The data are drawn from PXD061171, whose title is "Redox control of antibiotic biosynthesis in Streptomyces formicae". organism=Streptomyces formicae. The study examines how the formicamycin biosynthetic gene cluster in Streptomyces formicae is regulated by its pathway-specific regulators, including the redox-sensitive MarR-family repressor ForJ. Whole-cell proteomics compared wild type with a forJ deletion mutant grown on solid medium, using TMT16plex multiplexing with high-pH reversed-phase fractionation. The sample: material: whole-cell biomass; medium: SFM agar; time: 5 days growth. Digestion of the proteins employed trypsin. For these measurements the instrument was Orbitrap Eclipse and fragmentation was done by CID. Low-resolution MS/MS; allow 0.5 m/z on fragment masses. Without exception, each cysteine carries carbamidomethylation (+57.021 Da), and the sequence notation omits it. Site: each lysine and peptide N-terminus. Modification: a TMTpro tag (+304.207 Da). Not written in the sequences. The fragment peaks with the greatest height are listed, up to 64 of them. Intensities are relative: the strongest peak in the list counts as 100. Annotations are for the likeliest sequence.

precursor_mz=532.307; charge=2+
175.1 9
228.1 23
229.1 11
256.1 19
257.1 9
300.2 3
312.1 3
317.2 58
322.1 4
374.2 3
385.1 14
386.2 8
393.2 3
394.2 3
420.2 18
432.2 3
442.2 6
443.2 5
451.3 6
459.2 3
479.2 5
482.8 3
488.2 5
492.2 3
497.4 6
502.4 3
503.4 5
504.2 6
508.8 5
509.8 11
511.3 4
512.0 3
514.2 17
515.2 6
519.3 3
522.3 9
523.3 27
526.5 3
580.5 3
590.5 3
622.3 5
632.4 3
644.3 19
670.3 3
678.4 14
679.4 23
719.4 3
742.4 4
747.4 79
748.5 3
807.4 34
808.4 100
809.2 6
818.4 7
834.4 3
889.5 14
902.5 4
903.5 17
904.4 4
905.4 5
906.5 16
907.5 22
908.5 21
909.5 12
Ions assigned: b4 at 747.4, y3 at 317.2, p-H2O 2+ at 523.3, y2-H2O at 228.1, y6 at 644.3, b1 at 420.2, b6 at 889.5, y1 at 175.1, b5 at 818.4, b3 at 632.4, b2 at 519.3, a4 at 719.4, y4 at 432.2, y3-NH3 at 300.2, b4 isotope at 748.5
Likeliest peptide: DVLDAAR
Confidence: high, 95%
Modified residues: only the fixed ones; Chemical formula: C39[13C]7H79N11[15N]2O15; Calculated mass: 1062.5994 Da; Precursor neutral mass: 1062.599 Da; Order not fixed by the main ion series: none